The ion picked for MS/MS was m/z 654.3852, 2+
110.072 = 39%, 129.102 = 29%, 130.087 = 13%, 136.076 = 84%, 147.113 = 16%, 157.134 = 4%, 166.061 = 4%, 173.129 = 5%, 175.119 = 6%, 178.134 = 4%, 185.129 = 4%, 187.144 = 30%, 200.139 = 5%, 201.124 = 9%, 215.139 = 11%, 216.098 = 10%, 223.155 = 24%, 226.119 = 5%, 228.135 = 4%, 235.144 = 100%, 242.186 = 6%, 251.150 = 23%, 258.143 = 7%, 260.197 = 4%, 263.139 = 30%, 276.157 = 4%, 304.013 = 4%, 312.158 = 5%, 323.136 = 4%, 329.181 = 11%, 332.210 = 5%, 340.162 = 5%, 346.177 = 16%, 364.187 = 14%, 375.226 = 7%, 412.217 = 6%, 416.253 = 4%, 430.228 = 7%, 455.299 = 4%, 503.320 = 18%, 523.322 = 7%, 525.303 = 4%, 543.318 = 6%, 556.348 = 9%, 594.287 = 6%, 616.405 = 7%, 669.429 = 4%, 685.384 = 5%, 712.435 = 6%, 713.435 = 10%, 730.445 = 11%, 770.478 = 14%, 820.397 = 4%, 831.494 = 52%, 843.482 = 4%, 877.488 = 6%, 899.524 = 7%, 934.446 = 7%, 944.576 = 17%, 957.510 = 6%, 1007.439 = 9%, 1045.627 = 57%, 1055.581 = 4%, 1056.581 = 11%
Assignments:
y1: 147.113
y2: 276.157
y3: 375.226
y4: 503.320
y5: 616.405
y6: 730.445
y7: 831.494
y7++: 416.253
y8: 944.576
y9: 1045.627
y9++: 523.322
b2: 263.139
b3: 364.187
y1-H2O: 129.102
y1-NH3: 130.087
y2-H2O: 258.143
y6-H2O: 712.435
b3-H2O: 346.177
a2: 235.144
int(VT-CO): 173.129
int(TI-CO): 187.144
int(NI-CO): 200.139
int(VT): 201.124
int(TI): 215.139
int(TN): 216.098
int(NI): 228.135
int(IK): 242.186
int(ITN): 329.181
int(TITN): 430.228
int(NIKV): 455.299
immonium Y: 136.076
Peptide matches:
1. YVTITNIKVEK 0.99
Elemental formula: C60H102N14O18
Error: +4.7 ppm
Taxon: Helicobacter cinaedi
Precursor neutral mass: 1306.756 Da

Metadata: The sample was sourced from Helicobacter cinaedi CCUG 18818 = ATCC BAA-847. Proteolysis: trypsin. Spectrometer: Q Exactive HF.